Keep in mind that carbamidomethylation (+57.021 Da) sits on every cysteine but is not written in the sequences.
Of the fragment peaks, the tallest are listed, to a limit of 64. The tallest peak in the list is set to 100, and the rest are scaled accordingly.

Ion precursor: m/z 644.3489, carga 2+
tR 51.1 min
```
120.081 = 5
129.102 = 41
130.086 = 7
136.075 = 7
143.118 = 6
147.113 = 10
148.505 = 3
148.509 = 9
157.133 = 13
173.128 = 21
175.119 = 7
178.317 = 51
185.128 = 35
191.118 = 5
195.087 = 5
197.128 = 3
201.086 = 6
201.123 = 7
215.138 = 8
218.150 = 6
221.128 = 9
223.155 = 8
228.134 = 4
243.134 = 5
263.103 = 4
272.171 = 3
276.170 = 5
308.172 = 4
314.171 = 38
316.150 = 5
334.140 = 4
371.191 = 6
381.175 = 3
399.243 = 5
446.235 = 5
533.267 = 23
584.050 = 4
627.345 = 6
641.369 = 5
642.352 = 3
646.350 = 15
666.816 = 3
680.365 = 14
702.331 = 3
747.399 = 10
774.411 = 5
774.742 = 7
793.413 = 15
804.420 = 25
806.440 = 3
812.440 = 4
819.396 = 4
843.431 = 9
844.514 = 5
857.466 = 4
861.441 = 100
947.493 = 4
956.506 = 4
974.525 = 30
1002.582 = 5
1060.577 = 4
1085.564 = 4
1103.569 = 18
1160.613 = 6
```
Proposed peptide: LAELGGTISSSPR
ID confidence: firm
Modified residues: none
Chemical formula: C54H94N16O20
Theoretical neutral mass: 1286.6830 Da
Error: +0.2 ppm
Matched intensity: 57%
Cleavages seen: 10 of 12
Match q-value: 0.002
Measured neutral mass: 1286.683 Da
Explained peaks:
- a2, 157.133
- IS-CO internal, 173.128
- y1, 175.119
- b2, 185.128
- TI-H2O internal, 197.128
- AE internal, 201.086
- IS internal, 201.123
- TI internal, 215.138
- LGG internal, 228.134
- EL internal, 243.134
- y2, 272.171
- b3, 314.171
- AELG internal, 371.191
- y4, 446.235
- y5, 533.267
- y6, 646.350
- y7, 747.399
- y8, 804.420
- y9-H2O, 843.431
- y9, 861.441
- y10-H2O, 956.506
- y10, 974.525
- y11-H2O, 1085.564
- y11, 1103.569

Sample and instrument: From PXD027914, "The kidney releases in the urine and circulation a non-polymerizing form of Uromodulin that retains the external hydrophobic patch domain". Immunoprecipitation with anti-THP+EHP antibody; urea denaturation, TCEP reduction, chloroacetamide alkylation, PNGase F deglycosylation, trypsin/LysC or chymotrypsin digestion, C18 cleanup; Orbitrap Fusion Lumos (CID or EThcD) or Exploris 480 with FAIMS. Sample details: organism: Homo sapiens; method: Orbitrap Fusion Lumos, trypsin digest, EThcD. Peptides were generated by digestion with trypsin. Ion dissociation was performed by HCD.